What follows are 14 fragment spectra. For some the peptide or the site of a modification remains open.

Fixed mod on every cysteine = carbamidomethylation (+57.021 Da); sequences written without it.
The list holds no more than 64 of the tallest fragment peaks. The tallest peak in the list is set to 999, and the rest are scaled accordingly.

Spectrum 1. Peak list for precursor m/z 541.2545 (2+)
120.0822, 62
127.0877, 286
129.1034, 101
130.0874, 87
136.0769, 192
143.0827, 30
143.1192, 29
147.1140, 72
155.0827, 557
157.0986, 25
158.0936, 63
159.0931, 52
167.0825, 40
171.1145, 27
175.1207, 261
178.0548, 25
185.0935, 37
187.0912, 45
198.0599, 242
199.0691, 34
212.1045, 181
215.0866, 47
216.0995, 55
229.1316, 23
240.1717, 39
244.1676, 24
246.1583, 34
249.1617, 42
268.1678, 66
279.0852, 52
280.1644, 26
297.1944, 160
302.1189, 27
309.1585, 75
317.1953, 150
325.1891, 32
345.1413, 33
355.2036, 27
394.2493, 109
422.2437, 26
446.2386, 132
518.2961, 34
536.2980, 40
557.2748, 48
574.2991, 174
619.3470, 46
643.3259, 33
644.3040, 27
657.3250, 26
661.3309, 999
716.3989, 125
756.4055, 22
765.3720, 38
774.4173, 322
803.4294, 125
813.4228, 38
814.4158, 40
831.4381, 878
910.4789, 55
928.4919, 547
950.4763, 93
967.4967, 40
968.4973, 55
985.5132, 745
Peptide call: MM(ox)SPTGSNLK [uncertain]; or M(ox)MSPTGSNLK [outside chance]
Source protein: Zinc finger FYVE domain-containing protein 16 (ZFYVE16, Q7Z3T8); Position in protein: 813-822
What each peak is under the best match:
147.1140 → y1+
518.2961 → y5+
619.3470 → y6+
716.3989 → y7+
803.4294 → y8+
950.4763 → y9+
279.0852 → b2+
129.1034 → y1-H2O+
130.0874 → y1-NH3+
215.0866 → b2-CH4SO+
302.1189 → b3-CH4SO+

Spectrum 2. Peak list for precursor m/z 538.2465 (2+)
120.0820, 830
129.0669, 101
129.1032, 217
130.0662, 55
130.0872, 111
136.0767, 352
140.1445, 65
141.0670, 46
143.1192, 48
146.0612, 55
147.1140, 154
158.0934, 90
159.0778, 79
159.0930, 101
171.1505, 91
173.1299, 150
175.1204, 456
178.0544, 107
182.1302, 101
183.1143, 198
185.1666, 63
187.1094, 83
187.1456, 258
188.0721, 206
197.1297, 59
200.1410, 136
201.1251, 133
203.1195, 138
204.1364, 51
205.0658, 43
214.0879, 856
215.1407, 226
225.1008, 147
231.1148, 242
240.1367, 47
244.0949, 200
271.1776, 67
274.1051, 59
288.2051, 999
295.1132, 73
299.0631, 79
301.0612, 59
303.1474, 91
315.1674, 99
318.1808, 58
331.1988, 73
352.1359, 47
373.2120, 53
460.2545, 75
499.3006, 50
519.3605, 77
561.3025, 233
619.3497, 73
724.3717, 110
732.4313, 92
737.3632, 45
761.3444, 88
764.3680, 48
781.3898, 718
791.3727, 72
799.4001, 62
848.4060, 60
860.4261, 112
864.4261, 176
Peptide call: FM(ox)GYTGDLR [secure]
Matched intensity: 47%; Source protein: 1-phosphatidylinositol 3-phosphate 5-kinase (PIKFYVE, Q9Y2I7); Position in protein: 200-208
What each peak is:
175.1204 → y1+
288.2051 → y2+
460.2545 → y4+
561.3025 → y5+
724.3717 → y6+
781.3898 → y7+
295.1132 → b2+
352.1359 → b3+
158.0934 → y1-NH3+
271.1776 → y2-NH3+
764.3680 → y7-NH3+
864.4261 → y8-CH4SO+
231.1148 → b2-CH4SO+
141.0670 → int TG-H2O
159.0778 → int TG
205.0658 → int M(ox)G
274.1051 → int TGD
120.0820 → immonium F
136.0767 → immonium Y

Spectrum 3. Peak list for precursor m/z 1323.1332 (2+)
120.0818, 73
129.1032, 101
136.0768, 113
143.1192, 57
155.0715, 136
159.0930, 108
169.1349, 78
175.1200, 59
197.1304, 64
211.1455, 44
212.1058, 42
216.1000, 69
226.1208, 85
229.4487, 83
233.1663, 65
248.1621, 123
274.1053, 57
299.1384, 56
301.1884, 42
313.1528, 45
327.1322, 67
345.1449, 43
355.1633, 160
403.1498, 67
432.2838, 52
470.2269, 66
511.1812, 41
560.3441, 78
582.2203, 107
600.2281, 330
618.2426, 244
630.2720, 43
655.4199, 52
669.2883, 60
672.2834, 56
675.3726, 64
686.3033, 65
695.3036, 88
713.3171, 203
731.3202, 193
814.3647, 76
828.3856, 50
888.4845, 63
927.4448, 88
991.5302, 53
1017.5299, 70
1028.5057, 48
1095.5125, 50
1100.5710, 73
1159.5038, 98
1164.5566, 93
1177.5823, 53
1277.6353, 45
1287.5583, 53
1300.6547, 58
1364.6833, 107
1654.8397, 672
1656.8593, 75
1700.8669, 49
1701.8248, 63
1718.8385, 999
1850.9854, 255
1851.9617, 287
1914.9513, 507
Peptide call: TGDESGALPVPQESIM(ox)ENVDQAITK [secure]
Matched intensity: 66%; Source protein: AP-4 complex subunit epsilon-1 (AP4E1, Q9UPM8); Position in protein: 723-747
What each peak is:
248.1621 → y2+
432.2838 → y4+
560.3441 → y5+
675.3726 → y6+
888.4845 → y8+
1017.5299 → y9+
1164.5566 → y10+
1277.6353 → y11+
1364.6833 → y12+
1718.8385 → y15+
1914.9513 → y17+
274.1053 → b3+
403.1498 → b4+
618.2426 → b7+
731.3202 → b8+
828.3856 → b9+
927.4448 → b10+
129.1032 → y1-H2O+
1100.5710 → y10-CH4SO+
1654.8397 → y15-CH4SO+
1701.8248 → y15-NH3+
1177.5823 → y22-H2O++
600.2281 → b7-H2O+
713.3171 → b8-H2O+
169.1349 → int PV-CO
197.1304 → int PV
211.1455 → int LP
216.1000 → int SGA
226.1208 → int PQ
327.1322 → int QES-H2O
345.1449 → int QES
355.1633 → int PQE

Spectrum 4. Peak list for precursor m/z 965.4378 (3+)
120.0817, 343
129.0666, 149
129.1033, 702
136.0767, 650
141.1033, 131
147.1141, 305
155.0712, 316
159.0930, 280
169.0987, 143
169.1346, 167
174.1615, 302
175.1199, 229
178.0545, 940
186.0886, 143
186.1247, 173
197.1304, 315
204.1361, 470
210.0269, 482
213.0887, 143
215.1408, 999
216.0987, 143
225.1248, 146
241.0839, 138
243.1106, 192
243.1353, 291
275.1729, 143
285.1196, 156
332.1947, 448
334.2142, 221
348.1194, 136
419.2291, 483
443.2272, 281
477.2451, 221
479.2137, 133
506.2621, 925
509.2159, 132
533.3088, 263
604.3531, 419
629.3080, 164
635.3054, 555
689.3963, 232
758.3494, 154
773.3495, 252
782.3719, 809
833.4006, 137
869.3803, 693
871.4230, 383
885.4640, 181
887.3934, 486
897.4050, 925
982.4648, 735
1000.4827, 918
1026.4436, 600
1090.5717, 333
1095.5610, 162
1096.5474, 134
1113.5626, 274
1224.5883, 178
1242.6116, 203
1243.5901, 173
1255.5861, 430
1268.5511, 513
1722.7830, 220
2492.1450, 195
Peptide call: SQSWPVGASSGQPCSCQQCLLVNSTR [uncertain]
What each peak is:
175.1199 → y1+
477.2451 → y4+
689.3963 → y6+
1090.5717 → y9+
1722.7830 → y14+
216.0987 → b2+
285.1196 → b3-H2O+
159.0930 → immonium W

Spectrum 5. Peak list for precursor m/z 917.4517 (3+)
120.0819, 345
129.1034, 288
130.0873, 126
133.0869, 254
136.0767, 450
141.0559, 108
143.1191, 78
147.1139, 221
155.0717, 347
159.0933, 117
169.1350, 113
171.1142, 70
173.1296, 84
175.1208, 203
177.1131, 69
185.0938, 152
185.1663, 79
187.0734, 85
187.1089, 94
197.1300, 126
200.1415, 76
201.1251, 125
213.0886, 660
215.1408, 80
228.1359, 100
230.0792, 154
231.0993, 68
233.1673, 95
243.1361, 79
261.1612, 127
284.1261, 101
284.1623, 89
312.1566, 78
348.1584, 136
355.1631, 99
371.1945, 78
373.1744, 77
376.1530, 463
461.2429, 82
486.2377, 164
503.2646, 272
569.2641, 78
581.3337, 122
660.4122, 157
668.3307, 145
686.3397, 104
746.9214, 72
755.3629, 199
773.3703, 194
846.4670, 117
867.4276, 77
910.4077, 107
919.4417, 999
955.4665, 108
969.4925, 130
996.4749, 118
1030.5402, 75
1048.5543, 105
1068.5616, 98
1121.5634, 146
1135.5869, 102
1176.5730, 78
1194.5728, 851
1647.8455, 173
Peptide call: SPVSESVSPVVPDYLPTENGDFLSSK [probable]
Matched intensity: 40%; Source protein: Bridge-like lipid transfer protein family member 3B (BLTP3B, A0JNW5); Position in protein: 884-909
What each peak is:
147.1139 → y1+
581.3337 → y5+
867.4276 → y8+
996.4749 → y9+
1194.5728 → y11+
185.0938 → b2+
284.1623 → b3+
371.1945 → b4+
686.3397 → b7+
773.3703 → b8+
969.4925 → b10+
1068.5616 → b11+
129.1034 → y1-H2O+
130.0873 → y1-NH3+
569.2641 → b6-H2O+
668.3307 → b7-H2O+
755.3629 → b8-H2O+
312.1566 → int VPD
376.1530 → int PDY
120.0819 → immonium F
136.0767 → immonium Y

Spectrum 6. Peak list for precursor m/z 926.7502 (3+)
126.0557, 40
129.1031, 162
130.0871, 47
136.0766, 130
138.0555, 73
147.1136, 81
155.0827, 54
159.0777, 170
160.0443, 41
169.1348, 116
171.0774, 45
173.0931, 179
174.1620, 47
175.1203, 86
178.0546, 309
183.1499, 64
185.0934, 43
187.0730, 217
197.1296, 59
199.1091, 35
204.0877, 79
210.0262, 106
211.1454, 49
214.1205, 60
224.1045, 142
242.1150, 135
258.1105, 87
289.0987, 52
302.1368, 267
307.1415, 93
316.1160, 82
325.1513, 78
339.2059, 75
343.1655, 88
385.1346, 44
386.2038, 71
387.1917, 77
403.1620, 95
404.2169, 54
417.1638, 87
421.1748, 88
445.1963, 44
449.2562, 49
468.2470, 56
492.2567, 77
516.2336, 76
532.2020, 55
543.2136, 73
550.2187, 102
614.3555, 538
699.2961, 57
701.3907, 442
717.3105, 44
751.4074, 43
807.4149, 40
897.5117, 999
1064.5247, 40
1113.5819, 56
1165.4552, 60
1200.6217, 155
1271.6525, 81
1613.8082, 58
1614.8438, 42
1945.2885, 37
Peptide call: DAETGSSQCQTPGSTASSEPVSPLQEK [probable]
Matched intensity: 72%; Source protein: Rho GTPase-activating protein 32 (ARHGAP32, A7KAX9); Position in protein: 835-861
What each peak is:
147.1136 → y1+
404.2169 → y3+
614.3555 → y5+
701.3907 → y6+
897.5117 → y8+
449.2562 → y8++
1113.5819 → y10+
1200.6217 → y11+
1271.6525 → y12+
1613.8082 → y16+
807.4149 → y16++
187.0730 → b2+
316.1160 → b3+
417.1638 → b4+
1165.4552 → b11+
129.1031 → y1-H2O+
130.0871 → y1-NH3+
386.2038 → y3-H2O+
387.1917 → y3-NH3+
543.2136 → b6-H2O+
159.0777 → a2+
155.0827 → int PG
169.1348 → int PV-CO
173.0931 → int TA
183.1499 → int PL-CO
185.0934 → int SP
197.1296 → int PV
199.1091 → int TP
211.1454 → int PL
224.1045 → int PGS-H2O
242.1150 → int PGS
258.1105 → int QE
289.0987 → int QC
302.1368 → int AET
339.2059 → int PLQ
343.1655 → int TPGS
468.2470 → int PLQE

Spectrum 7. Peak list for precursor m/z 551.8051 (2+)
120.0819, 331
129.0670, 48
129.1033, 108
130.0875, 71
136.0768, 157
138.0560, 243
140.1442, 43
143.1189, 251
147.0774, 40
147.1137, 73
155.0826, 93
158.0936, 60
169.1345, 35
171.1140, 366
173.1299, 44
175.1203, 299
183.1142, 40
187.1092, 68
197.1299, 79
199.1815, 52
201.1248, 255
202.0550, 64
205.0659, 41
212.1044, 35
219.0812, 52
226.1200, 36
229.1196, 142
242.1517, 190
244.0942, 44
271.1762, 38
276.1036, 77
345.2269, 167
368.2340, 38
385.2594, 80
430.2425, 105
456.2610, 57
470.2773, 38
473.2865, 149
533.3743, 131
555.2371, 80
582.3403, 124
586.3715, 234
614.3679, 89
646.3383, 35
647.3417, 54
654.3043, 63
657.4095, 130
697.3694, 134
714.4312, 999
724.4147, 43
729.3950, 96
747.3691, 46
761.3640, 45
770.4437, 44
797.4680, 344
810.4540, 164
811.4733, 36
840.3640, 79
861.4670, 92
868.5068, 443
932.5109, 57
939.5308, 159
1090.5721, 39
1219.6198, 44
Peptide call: VAAM(ox)GALQGLR [secure]
Matched intensity: 50%; Source protein: Unconventional myosin-Ig (MYO1G, B0I1T2); Position in protein: 816-826
What each peak is:
175.1203 → y1+
345.2269 → y3+
473.2865 → y4+
586.3715 → y5+
657.4095 → y6+
714.4312 → y7+
861.4670 → y8+
932.5109 → y9+
171.1140 → b2+
242.1517 → b3+
158.0936 → y1-NH3+
271.1762 → y2-NH3+
456.2610 → y4-NH3+
797.4680 → y8-CH4SO+
868.5068 → y9-CH4SO+
143.1189 → a2+
276.1036 → int AM(ox)G

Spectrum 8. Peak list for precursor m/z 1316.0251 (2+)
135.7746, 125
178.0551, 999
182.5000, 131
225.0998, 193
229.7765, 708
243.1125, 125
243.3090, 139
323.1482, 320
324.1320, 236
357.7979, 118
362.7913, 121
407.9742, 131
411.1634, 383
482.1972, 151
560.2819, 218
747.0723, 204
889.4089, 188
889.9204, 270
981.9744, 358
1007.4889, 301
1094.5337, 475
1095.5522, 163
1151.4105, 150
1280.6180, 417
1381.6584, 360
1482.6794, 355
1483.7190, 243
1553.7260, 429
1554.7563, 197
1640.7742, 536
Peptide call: (pyro)-QCETSMDGEAGLCWCVYPWNGK [uncertain]
What each peak is:
1482.6794 → y11+

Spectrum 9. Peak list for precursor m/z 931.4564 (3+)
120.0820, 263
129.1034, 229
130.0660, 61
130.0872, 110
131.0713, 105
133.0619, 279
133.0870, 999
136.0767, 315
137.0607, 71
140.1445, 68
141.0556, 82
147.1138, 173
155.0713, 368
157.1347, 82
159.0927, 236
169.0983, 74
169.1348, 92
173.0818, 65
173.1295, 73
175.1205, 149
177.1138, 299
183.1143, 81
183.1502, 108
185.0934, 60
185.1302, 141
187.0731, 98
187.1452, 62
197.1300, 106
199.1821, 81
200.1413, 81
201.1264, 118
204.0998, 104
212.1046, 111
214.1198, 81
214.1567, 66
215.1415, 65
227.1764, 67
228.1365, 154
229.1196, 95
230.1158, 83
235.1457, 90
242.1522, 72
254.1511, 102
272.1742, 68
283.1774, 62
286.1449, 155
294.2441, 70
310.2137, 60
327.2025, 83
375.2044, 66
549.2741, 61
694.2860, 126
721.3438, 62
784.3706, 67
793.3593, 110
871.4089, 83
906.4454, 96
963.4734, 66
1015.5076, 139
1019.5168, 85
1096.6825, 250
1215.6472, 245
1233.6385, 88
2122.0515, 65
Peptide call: INQGQM(ox)LVTFADSHSALSVLDVDGMK [uncertain]
What each peak is:
147.1138 → y1+
549.2741 → y5+
963.4734 → y9+
228.1365 → b2+
129.1034 → y1-H2O+
130.0872 → y1-NH3+
721.3438 → y14-NH3++
784.3706 → b7-NH3+
906.4454 → b17-H2O++
200.1413 → a2+
120.0820 → immonium F

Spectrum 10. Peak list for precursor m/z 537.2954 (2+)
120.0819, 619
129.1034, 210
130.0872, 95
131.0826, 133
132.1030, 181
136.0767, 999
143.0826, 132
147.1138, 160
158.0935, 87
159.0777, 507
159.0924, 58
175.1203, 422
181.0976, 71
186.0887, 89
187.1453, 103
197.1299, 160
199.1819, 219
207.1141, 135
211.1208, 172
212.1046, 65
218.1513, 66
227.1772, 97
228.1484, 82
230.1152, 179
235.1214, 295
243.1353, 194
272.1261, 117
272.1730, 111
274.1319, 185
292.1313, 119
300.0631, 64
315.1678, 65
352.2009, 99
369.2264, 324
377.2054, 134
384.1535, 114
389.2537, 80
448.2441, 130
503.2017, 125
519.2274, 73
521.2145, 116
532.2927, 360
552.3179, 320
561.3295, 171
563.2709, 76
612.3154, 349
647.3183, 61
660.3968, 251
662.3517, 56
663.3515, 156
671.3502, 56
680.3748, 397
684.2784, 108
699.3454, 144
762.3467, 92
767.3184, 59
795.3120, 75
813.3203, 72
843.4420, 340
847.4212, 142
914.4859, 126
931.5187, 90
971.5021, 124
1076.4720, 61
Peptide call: ILANVTEDAK [probable]
Matched intensity: 10%; Source protein: E3 ubiquitin-protein ligase RNF213 (RNF213, Q63HN8); Position in protein: 1070-1079
What each peak is:
147.1138 → y1+
218.1513 → y2+
563.2709 → y5+
847.4212 → y8+
227.1772 → b2+
129.1034 → y1-H2O+
130.0872 → y1-NH3+
315.1678 → y3-H2O+
199.1819 → a2+

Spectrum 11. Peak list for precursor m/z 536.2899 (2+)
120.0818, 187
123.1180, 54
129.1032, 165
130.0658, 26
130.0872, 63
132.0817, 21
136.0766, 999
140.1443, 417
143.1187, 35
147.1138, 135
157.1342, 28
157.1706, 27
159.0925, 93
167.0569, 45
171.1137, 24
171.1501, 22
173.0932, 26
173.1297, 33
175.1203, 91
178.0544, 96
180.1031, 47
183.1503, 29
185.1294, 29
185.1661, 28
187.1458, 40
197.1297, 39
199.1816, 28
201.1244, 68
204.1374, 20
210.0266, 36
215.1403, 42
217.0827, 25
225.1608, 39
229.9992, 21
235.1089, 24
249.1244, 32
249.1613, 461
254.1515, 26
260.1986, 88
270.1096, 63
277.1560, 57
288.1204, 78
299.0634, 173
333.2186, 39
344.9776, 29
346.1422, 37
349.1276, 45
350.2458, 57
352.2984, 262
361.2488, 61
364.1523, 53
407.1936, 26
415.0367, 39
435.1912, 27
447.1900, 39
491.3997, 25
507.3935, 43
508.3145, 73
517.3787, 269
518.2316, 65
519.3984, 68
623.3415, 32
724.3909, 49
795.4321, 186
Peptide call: YIATDFTLK [secure]
Matched intensity: 55%; Source protein: Nardilysin (NRDC, O43847); Position in protein: 662-670
What each peak is:
147.1138 → y1+
260.1986 → y2+
361.2488 → y3+
508.3145 → y4+
623.3415 → y5+
724.3909 → y6+
795.4321 → y7+
277.1560 → b2+
129.1032 → y1-H2O+
130.0872 → y1-NH3+
249.1613 → a2+
157.1342 → int IA-CO
173.0932 → int AT
185.1294 → int IA
187.1458 → int TL-CO
197.1297 → int TL-H2O
215.1403 → int TL
217.0827 → int TD
249.1244 → int FT
270.1096 → int ATD-H2O
288.1204 → int ATD
346.1422 → int TDF-H2O
364.1523 → int TDF
435.1912 → int ATDF
120.0818 → immonium F
136.0766 → immonium Y

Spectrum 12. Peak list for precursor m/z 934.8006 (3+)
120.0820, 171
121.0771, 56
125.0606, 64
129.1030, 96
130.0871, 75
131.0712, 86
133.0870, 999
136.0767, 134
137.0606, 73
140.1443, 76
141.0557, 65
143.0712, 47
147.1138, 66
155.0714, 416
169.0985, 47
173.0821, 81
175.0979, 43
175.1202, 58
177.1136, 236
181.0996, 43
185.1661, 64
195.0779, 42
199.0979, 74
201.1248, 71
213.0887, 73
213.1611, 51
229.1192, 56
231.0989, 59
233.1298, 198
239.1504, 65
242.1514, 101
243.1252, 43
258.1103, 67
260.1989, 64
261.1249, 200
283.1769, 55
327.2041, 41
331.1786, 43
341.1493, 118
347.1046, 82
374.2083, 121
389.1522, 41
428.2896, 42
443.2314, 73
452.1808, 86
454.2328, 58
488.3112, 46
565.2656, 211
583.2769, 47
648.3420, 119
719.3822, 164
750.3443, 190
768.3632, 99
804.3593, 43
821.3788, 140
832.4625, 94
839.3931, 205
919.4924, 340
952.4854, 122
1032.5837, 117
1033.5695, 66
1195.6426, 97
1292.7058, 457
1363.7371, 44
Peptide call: EPENINAALQETEAPYISIACDLIK [secure]
Matched intensity: 46%; Source protein: Reticulon-4 (RTN4, Q9NQC3); Position in protein: 679-703
What each peak is:
147.1138 → y1+
260.1989 → y2+
488.3112 → y4+
648.3420 → y5+
719.3822 → y6+
832.4625 → y7+
919.4924 → y8+
1032.5837 → y9+
1195.6426 → y10+
1292.7058 → y11+
1363.7371 → y12+
583.2769 → b5+
768.3632 → b7+
839.3931 → b8+
952.4854 → b9+
129.1030 → y1-H2O+
130.0871 → y1-NH3+
452.1808 → b4-H2O+
565.2656 → b5-H2O+
750.3443 → b7-H2O+
821.3788 → b8-H2O+
341.1493 → int PEN
347.1046 → int ACD
374.2083 → int PYI
389.1522 → int CDL
454.2328 → int PENI
136.0767 → immonium Y

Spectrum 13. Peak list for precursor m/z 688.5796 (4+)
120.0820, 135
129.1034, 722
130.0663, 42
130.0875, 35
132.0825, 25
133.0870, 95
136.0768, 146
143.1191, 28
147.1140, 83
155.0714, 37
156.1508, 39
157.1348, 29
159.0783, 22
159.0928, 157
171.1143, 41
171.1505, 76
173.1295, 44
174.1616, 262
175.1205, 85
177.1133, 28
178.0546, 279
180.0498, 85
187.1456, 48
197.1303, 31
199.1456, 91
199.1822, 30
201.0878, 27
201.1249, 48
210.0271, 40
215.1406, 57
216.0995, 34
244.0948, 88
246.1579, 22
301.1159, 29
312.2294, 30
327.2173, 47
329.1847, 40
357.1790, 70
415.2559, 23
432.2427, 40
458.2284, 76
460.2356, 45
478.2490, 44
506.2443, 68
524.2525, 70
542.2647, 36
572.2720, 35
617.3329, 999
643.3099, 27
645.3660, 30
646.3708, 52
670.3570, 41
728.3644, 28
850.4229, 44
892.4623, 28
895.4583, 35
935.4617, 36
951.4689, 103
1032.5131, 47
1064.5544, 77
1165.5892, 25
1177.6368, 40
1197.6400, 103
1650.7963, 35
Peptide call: YTGDNSPYSPTIIYFHGNAGNIGHR [uncertain]
What each peak is:
175.1205 → y1+
895.4583 → y9+
1032.5131 → y10+
728.3644 → y13++
120.0820 → immonium F
136.0768 → immonium Y

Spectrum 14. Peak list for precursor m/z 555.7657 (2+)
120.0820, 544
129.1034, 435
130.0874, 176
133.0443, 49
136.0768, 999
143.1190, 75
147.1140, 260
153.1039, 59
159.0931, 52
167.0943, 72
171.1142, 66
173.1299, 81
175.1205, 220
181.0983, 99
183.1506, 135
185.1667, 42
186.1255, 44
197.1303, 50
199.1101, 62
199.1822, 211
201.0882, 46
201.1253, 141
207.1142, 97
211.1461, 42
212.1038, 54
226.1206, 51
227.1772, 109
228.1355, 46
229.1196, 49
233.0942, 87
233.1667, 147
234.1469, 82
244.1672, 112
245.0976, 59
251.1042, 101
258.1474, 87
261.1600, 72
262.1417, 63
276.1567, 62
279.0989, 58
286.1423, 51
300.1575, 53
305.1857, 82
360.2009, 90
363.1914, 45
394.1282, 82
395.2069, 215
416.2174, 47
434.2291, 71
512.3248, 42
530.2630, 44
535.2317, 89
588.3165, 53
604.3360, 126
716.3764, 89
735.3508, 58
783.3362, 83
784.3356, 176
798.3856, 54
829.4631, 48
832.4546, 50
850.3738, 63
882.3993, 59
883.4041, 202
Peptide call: YDDLGLEASK [probable]
Matched intensity: 37%; Source protein: LIM domain-containing protein 1 (LIMD1, Q9UGP4); Position in protein: 4-13
What each peak is:
147.1140 → y1+
234.1469 → y2+
305.1857 → y3+
434.2291 → y4+
604.3360 → y6+
832.4546 → y8+
279.0989 → b2+
394.1282 → b3+
129.1034 → y1-H2O+
130.0874 → y1-NH3+
416.2174 → y4-H2O+
251.1042 → a2+
286.1423 → int DLG
300.1575 → int GLE
136.0768 → immonium Y

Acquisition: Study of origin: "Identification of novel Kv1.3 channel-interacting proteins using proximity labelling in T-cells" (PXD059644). The sample derives from Homo sapiens. Proximity-labelling proteomics to find proteins interacting with the Kv1.3 potassium channel in Jurkat T cells. TurboID was fused to the N or C terminus of Kv1.3, or to a C-terminal fusion lacking the PDZ-binding motif, and stably expressed. Biotinylated proteins (streptavidin pull-down) and whole-cell proteomes were compared with untransduced control cells (n=3 per group). Proteins were proteolysed with trypsin. Instrument of acquisition: Q Exactive. Fragments with a clear isotope pattern were recalculated as singly charged ions.